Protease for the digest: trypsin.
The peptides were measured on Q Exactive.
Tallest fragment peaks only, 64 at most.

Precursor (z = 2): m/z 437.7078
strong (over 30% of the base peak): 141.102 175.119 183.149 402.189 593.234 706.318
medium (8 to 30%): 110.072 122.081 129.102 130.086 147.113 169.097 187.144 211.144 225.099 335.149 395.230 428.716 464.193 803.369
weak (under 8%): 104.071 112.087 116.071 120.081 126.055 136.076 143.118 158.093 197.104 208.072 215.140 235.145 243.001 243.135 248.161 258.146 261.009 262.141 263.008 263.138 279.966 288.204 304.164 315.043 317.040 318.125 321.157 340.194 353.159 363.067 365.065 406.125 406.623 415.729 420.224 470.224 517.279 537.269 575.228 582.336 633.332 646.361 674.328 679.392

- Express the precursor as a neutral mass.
  Take the m/z, subtract 1.00728, multiply what remains by 2, and you get 873.401 Da.

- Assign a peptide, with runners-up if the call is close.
  APIEEC(cam)R
Confidence: confident, 99%
Lower-ranked matches: nothing close

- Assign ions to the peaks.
  593.234 [y4] | 706.318 [y5] | 183.149 [PI-CO internal] | 402.189 [y6++] | 175.119 [y1] | 141.102 [a2] | 169.097 [b2] | 335.149 [y2] | 464.193 [y3] | 803.369 [y6] | 211.144 [PI internal] | 575.228 [y4-H2O] | 158.093 [y1-NH3] | 215.140 [IE-CO internal] | 318.125 [y2-NH3] | 112.087 [imm(R-NH3)] | 243.135 [IE internal]

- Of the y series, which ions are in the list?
  y1, y2, y3, y4, y5 and y6.

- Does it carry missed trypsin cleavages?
  None.